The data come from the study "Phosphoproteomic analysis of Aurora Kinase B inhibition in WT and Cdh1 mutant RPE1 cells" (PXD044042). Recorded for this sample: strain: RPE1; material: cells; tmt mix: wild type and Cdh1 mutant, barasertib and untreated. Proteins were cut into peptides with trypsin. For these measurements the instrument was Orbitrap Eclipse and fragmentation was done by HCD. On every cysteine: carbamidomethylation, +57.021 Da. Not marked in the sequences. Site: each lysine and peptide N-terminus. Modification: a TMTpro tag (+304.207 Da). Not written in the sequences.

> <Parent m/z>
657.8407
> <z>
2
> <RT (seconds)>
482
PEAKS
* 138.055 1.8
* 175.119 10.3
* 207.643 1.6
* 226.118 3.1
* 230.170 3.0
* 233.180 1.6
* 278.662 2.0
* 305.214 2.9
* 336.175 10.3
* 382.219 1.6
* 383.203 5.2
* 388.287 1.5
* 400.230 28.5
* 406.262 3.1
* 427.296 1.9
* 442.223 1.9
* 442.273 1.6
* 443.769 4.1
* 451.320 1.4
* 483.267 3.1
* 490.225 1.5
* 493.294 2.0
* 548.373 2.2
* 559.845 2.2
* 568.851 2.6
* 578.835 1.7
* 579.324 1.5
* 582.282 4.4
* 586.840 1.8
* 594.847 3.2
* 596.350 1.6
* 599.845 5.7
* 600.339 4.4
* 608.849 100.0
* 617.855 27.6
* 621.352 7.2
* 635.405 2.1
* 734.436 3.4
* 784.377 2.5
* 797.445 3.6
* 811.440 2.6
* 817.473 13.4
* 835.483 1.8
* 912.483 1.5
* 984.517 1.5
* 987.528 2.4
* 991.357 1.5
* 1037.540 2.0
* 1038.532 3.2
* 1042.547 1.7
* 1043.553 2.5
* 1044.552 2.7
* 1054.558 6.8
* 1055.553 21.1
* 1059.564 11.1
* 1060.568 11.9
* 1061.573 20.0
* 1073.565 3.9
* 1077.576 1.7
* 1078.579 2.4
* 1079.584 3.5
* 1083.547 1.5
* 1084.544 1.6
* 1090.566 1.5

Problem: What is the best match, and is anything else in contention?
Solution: TSQLT[+79.9663]PQR (99%)

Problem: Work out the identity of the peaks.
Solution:
175.119  y1
226.118  int. PQ
305.214  intact tag
382.219  y3-H2O
383.203  y3-NH3
400.230  y3
406.262  b1
483.267  y4-H3PO4
493.294  b2
596.350  y5-H3PO4
608.849  parent-H3PO4²⁺
621.352  b3
734.436  b4
811.440  y7-H3PO4
817.473  b5-H3PO4

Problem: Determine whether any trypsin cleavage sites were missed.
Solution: No missed cleavages.

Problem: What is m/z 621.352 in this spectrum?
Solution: m/z 621.352 is b3: the first 3 residues (TSQ), charge 1+.

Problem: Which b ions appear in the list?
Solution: b1, b2, b3 and b4.

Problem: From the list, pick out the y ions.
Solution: y1 and y3.